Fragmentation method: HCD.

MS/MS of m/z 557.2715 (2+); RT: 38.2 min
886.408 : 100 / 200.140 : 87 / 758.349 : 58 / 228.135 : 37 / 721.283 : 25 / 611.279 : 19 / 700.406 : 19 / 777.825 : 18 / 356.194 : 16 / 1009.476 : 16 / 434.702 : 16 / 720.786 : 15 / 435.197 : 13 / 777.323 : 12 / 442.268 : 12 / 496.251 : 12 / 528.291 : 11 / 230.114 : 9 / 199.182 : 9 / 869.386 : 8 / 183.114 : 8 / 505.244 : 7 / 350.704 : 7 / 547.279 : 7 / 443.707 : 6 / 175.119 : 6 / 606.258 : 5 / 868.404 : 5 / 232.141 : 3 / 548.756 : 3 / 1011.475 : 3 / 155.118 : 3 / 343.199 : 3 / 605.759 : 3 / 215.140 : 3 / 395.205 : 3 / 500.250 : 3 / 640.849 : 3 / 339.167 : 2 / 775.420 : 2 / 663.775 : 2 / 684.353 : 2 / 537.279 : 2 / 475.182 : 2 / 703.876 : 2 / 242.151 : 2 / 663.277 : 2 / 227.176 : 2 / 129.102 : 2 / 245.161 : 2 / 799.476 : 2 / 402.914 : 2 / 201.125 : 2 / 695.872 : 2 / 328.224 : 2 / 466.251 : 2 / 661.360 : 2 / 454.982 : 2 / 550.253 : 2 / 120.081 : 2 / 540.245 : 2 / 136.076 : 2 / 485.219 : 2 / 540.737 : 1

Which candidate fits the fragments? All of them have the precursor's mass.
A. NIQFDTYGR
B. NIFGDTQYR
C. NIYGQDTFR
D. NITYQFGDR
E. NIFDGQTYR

Answer: A (NIQFDTYGR). Matched b and y fragment ions: 11 for A, 5 for B, 5 for C, 5 for D and 5 for E.

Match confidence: 0.99
Explained peaks:
- 175.12: y1+
- 232.14: y2+
- 395.21: y3+
- 496.25: y4+
- 611.28: y5+
- 758.35: y6+
- 886.41: y7+
- 443.71: y7++
- 500.25: y8++
- 228.14: b2+
- 356.19: b3+
- 868.40: y7-H2O+
- 869.39: y7-NH3+
- 434.70: y7-H2O++
- 435.20: y7-NH3++
- 339.17: b3-NH3+
- 200.14: a2+
- 548.76: p-NH3++
- 242.15: internal IQ
- 120.08: imm. F
- 136.08: imm. Y